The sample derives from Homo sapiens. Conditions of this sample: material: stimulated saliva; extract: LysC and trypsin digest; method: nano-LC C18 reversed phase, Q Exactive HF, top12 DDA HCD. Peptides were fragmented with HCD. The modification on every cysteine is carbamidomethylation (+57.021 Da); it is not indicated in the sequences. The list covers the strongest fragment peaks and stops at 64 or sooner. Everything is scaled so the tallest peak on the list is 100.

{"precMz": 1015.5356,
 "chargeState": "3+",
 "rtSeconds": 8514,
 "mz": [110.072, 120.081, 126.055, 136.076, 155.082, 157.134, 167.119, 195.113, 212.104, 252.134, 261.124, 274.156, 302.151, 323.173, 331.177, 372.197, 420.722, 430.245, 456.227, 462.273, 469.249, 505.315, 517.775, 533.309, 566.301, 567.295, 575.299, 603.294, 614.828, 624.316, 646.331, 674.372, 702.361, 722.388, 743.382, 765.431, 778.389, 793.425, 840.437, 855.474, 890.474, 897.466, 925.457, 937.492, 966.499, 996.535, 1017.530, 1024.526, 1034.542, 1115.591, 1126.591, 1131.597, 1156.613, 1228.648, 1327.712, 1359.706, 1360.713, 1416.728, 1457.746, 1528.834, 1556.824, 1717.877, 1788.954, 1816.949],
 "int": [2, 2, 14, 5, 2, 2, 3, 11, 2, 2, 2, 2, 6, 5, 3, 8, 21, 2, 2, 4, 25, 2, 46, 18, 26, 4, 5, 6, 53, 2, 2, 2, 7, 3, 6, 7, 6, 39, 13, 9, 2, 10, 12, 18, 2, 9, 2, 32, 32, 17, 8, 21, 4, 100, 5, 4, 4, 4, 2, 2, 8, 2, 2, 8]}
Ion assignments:
y6: 646.33
y7 +P: 743.38
y7++: 372.20
y8 +P: 840.44
y8++: 420.72
y9 +P: 937.49
y9++: 469.25
y10 +P: 1034.54
y10++: 517.78
y11 +P: 1131.60
y11++: 566.30
y12 +P: 1228.65
y12++: 614.83
y13 +V: 1327.71
y22++: 1126.59
b2 +PY: 261.12
b7: 722.39
b8 +A: 793.43
b9 +P: 890.47
b11 +PQ: 1115.59
b13 +PF: 1359.71
b14 +G: 1416.73
b17 +PGF: 1717.88
b18 +V: 1816.95
y14-NH3: 1457.75
a8: 765.43
a18: 1788.95
PG internal: 155.08
PP-CO internal: 167.12
PP internal: 195.11
GPG internal: 212.10
PPG internal: 252.13
PFG internal: 302.15
PPQ internal: 323.17
PFGPG internal: 456.23
PPGPL internal: 462.27
PPGPLA internal: 533.31
PPQPF internal: 567.30
PFGPGF internal: 603.29
PPQPFG internal: 624.32
immonium F: 120.08
immonium Y: 136.08
b13 13C: 1360.71
Likeliest peptide: PYPPGPLAPPQPFGPGFVPPPPPPPYGPGR
ID confidence: 99%
Next best: n/a
Formula: C151H210N34O34
Calculated mass: 3043.5749 Da
Precursor error: +3.3 ppm
Taxon: Homo sapiens
Neutral mass: 3043.585 Da
Order not fixed by the main ion series: P1-Y2, P3-L7, P10-Q11, P12-F13, P15-F17, P25-R30